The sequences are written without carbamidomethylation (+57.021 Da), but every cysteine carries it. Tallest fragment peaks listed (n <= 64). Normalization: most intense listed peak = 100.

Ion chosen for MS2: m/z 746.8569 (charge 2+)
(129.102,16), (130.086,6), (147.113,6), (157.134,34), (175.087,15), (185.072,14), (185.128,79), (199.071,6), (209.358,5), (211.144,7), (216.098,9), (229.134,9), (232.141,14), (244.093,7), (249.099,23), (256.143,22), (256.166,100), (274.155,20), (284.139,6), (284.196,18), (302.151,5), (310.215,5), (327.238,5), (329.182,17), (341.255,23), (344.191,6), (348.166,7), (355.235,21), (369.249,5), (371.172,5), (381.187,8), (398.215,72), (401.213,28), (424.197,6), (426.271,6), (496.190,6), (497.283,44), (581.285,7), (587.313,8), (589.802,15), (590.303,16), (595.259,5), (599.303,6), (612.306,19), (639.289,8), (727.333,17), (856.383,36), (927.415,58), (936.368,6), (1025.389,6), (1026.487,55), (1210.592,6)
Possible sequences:
1) IAAIVAEDDVPS[+79.9663]GR | confident, 99%
Modified residues: phosphorylation on S12
Calculated monoisotopic mass: 1491.6970 Da
Error: +1.5 ppm
Share of listed intensity explained: 65%
Bond coverage: 7 of 13
Protein match: Imidazolonepropionase (hutI, A6T6K7)
Observed mass: 1491.699 Da
Stretches of unproven order: I1-A2, A6-D9, P11-S12, G13-R14
Fragment matches: 256.166 -> b3 | 185.128 -> b2 | 398.215 -> y4-H3PO4 | 927.415 -> y9-H3PO4 | 1026.487 -> y10-H3PO4 | 497.283 -> y5-H3PO4 | 856.383 -> y8-H3PO4 | 157.134 -> a2 | 341.255 -> a4 | 355.235 -> internal AAIV | 612.306 -> y6-H3PO4 | 284.196 -> internal AIV | 727.333 -> y7-H3PO4 | 232.141 -> y2 | 1025.389 -> y9 | 1210.592 -> y12-H3PO4 | 496.190 -> y4 | 369.249 -> b4 | 595.259 -> y5

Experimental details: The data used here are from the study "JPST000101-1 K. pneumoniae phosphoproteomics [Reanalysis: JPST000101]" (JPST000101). The sample is from Klebsiella pneumoniae. Experimental condition: extract: phosphopeptide enrichment. Proteins were proteolysed with trypsin. Mass spectrometer: TripleTOF 5600.